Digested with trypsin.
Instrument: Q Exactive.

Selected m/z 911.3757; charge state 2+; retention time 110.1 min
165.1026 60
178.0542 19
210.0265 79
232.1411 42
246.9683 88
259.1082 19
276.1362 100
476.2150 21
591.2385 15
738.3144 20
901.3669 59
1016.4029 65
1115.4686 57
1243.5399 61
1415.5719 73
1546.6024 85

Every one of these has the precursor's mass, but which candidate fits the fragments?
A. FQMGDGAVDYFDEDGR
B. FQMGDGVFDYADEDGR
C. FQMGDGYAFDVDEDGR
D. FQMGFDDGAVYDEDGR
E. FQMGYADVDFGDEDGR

The answer is FQMGDGAVDYFDEDGR, option A.

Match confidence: secure, 99%
Peak labels:
y_2	232.14
b_2-NH3	259.11
b_2	276.14
y_4	476.22
y_5	591.24
y_6	738.31
y_7	901.37
y_8	1016.40
y_9	1115.47
y_11	1243.54
y_13	1415.57
y_14	1546.60